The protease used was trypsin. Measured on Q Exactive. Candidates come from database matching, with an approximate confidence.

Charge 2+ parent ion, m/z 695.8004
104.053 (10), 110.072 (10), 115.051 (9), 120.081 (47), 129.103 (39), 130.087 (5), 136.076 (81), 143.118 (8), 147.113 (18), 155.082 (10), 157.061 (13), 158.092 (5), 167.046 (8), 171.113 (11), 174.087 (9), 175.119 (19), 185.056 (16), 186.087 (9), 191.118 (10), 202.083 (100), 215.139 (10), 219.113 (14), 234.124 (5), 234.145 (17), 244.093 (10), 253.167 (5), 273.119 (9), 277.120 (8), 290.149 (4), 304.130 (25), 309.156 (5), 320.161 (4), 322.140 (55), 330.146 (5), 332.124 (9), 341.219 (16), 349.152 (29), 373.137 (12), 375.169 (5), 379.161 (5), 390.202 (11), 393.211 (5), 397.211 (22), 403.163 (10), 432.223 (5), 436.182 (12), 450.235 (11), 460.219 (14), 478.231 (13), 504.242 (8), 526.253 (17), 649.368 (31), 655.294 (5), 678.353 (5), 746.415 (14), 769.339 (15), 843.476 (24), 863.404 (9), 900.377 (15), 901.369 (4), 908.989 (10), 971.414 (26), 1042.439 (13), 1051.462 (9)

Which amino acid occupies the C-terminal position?
Lysine (K)

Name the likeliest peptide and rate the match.
SNFAAMNEEYSK (confident, 99%)

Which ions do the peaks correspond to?
  202.083 b2
  136.076 Y immonium
  120.081 F immonium
  129.103 y1-H2O
  349.152 b3
  971.414 y8
  397.211 y3
  147.113 y1
  526.253 y4
  234.145 y2
  185.056 b2-NH3
  769.339 y6
  900.377 y7
  219.113 internal FA
  1042.439 y9
  373.137 internal NEE
  403.163 b4-NH3
  244.093 internal NE
  104.053 M immonium
  191.118 internal FA-CO
  332.124 b3-NH3
  174.087 a2
  130.087 y1-NH3
  655.294 y5
  290.149 internal FAA

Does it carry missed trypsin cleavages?
No, none.